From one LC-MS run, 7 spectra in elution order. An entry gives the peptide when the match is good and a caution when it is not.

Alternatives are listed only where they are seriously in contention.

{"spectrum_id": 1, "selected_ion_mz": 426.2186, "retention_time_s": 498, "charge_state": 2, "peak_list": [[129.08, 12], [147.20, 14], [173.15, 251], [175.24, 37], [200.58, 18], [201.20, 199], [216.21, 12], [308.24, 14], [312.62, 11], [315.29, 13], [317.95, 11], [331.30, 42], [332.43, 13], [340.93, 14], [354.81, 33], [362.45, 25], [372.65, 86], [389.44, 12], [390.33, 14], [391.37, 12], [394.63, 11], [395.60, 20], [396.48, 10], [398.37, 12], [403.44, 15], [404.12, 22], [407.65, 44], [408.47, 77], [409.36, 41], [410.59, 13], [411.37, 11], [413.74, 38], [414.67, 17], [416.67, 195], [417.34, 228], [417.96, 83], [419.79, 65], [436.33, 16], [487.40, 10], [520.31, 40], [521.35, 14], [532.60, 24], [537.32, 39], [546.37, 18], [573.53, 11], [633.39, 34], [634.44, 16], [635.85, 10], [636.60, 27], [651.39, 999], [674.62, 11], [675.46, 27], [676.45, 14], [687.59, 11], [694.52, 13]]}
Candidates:
1. TVNTSAMK, probability 0.60
Peak annotations: a2 at 173.15, b2 at 201.20, y3-H2O at 331.30, precursor-H2O++ at 417.34, y5-NH3 at 520.31, y5-NH3 iso1 at 521.35, y5 at 537.32, y6-H2O at 633.39, y6-H2O iso1 at 634.44, y6 at 651.39

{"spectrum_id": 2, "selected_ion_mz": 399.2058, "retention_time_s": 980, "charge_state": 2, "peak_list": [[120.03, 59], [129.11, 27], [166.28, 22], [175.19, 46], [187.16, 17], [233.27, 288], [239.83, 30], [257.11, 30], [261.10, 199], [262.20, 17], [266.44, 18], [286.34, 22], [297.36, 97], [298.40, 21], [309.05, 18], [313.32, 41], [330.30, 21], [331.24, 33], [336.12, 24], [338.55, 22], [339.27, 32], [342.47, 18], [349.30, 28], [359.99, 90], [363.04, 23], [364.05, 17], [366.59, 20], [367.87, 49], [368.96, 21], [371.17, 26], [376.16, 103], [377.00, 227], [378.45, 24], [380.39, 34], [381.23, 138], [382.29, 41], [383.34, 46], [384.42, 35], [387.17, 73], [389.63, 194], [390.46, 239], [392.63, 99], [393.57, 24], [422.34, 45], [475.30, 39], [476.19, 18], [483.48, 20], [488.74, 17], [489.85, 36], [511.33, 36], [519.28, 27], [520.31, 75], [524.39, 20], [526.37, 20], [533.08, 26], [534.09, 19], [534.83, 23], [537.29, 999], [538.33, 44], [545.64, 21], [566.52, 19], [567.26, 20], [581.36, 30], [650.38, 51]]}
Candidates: no reliable match

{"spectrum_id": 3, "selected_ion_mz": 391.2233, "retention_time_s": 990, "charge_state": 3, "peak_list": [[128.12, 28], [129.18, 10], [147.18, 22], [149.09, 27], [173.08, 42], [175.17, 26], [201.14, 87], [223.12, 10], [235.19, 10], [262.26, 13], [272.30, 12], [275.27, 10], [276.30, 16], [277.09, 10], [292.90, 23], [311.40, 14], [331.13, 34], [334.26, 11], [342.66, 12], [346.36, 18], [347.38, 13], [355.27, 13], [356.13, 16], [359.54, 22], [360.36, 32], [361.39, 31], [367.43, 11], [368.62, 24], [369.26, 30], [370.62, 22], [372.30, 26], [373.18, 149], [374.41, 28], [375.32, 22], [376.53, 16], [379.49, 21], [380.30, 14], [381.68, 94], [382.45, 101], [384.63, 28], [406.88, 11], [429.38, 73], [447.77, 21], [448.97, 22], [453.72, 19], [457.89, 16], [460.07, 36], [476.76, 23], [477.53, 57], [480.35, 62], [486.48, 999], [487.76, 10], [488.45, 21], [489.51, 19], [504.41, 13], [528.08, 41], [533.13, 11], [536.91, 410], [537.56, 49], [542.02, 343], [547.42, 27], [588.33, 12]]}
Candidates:
1. VTNLRVEGQR, probability 0.98
Chemical formula: C48H86N18O16 | Calculated monoisotopic mass: 1170.6469 Da | Precursor mass error: +1.0 ppm | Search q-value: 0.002
Peak annotations: y1 at 175.17, b2 at 201.14, b5++ at 292.90, y3 at 360.36, y6++ at 373.18, y7++ at 429.38, y8++ at 486.48, y9++ at 536.91

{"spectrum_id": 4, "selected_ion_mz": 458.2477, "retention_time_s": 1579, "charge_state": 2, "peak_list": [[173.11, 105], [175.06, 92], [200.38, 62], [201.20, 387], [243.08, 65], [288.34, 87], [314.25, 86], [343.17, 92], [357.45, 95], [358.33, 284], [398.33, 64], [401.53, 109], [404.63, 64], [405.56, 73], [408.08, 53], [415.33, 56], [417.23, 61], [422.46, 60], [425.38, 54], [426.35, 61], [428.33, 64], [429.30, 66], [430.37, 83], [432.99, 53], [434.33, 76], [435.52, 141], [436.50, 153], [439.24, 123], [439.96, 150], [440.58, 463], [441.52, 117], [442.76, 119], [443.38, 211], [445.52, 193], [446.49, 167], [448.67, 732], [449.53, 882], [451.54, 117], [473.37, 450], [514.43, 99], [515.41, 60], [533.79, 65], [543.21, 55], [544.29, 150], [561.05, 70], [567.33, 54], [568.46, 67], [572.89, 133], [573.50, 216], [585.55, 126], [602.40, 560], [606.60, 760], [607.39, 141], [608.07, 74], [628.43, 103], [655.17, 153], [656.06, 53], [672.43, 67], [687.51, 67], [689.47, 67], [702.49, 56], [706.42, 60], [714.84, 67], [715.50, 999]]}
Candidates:
1. AELEGQLR, probability 0.80
2. AELEGQIR, probability 0.05
The I/L forms fit the peaks equally well.
Peak annotations, taking the likeliest candidate: a2 at 173.11, y1 at 175.06, b2 at 201.20, y2 at 288.34, b3 at 314.25, y6++ at 358.33, y3-H2O at 398.33, a4 at 415.33, b4 at 443.38, precursor-H2O++ at 449.53, y4 at 473.37, y5 at 602.40, b6 at 628.43, y6 at 715.50

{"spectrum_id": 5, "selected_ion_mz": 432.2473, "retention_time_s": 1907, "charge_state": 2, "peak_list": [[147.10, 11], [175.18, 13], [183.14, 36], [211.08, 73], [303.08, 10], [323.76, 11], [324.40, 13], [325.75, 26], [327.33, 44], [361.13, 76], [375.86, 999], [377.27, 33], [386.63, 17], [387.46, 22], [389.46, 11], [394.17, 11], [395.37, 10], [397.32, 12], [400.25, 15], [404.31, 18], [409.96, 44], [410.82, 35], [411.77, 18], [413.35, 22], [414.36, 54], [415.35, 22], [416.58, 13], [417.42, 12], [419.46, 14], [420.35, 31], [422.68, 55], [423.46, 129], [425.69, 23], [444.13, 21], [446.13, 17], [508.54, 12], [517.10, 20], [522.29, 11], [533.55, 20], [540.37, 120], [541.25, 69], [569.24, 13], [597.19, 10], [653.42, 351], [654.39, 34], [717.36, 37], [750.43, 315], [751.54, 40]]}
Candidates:
1. LPIYTEK, probability 0.85
Chemical formula: C41H66N8O12 | Calculated monoisotopic mass: 862.4800 Da | Precursor mass error: +0.0 ppm | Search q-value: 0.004 | Protein: Myosin-11 (CGI_10005788, K1QDH9)
Peak annotations: a2 at 183.14, b2 at 211.08, y5++ at 327.33, y6++ at 375.86, y3 at 377.27, precursor-H2O++ at 423.46, y4 at 540.37, y5 at 653.42, y5 iso1 at 654.39, b6 at 717.36, y6 at 750.43, y6 iso1 at 751.54

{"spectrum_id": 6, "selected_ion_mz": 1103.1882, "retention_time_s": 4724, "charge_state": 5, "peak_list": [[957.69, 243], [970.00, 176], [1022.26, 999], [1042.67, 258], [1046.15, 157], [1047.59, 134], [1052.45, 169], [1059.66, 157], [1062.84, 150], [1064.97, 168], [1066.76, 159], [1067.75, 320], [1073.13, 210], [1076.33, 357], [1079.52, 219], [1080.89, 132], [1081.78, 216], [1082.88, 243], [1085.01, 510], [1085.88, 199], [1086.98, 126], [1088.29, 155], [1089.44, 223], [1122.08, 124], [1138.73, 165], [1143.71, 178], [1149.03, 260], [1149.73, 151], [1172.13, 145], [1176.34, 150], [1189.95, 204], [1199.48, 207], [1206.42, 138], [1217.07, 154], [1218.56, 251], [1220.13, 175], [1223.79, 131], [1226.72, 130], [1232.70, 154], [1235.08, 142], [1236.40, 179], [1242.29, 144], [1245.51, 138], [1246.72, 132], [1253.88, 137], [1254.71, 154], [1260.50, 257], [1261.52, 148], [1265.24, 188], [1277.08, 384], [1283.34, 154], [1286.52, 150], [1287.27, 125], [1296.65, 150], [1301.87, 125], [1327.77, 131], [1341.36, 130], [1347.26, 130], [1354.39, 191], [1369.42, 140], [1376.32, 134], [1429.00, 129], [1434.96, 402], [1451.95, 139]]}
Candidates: no confident match

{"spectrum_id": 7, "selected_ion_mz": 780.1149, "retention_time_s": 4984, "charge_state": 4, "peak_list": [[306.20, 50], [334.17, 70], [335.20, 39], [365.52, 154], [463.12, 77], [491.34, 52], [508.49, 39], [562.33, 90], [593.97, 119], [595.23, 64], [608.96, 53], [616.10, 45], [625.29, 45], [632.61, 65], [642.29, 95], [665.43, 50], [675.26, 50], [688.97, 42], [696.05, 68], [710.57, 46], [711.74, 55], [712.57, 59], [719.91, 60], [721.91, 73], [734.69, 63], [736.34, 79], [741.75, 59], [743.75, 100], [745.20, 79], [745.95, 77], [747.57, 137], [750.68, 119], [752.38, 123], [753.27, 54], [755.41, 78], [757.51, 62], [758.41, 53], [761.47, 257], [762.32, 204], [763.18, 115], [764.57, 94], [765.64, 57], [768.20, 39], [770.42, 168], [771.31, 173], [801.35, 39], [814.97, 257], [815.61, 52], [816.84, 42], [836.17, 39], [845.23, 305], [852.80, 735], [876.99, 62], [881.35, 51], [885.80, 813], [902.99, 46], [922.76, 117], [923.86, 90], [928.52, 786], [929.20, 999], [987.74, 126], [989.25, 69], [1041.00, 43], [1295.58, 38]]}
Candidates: none found

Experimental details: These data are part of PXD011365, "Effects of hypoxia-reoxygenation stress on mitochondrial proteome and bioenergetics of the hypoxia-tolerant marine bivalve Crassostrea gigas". The biological source of the sample is Magallana gigas. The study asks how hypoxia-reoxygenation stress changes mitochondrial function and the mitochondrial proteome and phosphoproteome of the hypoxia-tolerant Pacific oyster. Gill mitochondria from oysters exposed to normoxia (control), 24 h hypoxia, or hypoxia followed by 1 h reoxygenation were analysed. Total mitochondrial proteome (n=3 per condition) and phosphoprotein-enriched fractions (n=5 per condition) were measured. Sample details: material: gill mitochondria. The digesting enzyme was trypsin. Precursors were fragmented using CID. Fragment m/z values are accurate only to about 0.5.